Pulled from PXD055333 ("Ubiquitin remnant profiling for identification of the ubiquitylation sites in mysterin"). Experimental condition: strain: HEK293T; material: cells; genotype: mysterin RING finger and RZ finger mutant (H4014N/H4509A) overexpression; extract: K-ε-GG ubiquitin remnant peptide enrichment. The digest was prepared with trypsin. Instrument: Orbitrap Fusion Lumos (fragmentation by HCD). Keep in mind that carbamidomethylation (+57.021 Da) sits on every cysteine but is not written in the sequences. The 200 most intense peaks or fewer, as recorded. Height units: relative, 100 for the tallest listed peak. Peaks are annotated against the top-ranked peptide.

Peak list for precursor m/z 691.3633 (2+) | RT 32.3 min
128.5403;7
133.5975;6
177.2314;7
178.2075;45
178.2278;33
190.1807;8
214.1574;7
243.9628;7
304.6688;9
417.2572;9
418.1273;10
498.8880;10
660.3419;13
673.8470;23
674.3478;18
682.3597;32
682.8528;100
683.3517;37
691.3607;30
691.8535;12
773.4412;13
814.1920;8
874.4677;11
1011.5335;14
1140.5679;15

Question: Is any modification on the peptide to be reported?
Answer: Yes, record a diglycine remnant of ubiquitin on K9.

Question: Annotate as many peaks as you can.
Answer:
ion	m/z
a2	214.1574
y2	417.2572
y4	660.3419
precursor-H2O(2+)	682.3597
precursor-NH3(2+)	682.8528
precursor-NH3(2+) M+1	683.3517
precursor(2+)	691.3607
y5	773.4412
y6	874.4677
y7	1011.5335
y8	1140.5679

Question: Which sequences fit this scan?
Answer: QIEHTLNEK[+114.0429]R [99%]

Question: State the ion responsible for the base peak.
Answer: m/z 682.8528 is precursor-NH3(2+): the whole peptide after loss of ammonia.